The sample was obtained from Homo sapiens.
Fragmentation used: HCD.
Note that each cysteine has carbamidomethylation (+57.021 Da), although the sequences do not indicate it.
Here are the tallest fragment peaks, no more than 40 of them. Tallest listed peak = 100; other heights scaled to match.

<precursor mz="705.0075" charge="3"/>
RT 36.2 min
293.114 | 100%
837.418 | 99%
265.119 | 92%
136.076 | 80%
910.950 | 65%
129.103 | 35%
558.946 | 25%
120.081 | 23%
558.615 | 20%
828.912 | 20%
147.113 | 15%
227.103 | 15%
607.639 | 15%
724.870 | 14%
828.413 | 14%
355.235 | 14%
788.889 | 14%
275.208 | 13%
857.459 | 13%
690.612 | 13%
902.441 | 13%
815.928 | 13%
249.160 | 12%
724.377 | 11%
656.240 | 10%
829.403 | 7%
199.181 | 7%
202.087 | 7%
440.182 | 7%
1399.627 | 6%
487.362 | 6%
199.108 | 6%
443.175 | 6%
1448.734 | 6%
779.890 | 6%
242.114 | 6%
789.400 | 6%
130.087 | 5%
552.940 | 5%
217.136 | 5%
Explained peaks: [(120.081, "Imm-F"), (129.103, "y1-H2O"), (130.087, "y1-NH3"), (136.076, "Imm-Y"), (147.113, "y1"), (199.108, "int(PE-CO)"), (227.103, "int(PE)"), (265.119, "a2"), (275.208, "y2"), (293.114, "b2"), (440.182, "b3"), (443.175, "int(PETD)"), (487.362, "y4"), (558.615, "y14 3+"), (558.946, "y14 3+ iso1"), (607.639, "y15 3+"), (779.890, "y13-H2O 2+"), (788.889, "y13 2+"), (828.413, "y14-H2O 2+"), (828.912, "y14-H2O 2+ iso1"), (837.418, "y14 2+"), (902.441, "y15-NH3 2+"), (910.950, "y15 2+")]
Potential peptides:
1. YEFPETDDEEENKLVKK (confidence 0.90)
Modifications: none
Molecular formula: C93H141N21O35
Theoretical neutral mass: 2111.9899 Da
Precursor mass error: +5.1 ppm
Protein match: Septin-7 (SEPTIN7, Q16181)
Protein positions: 223-239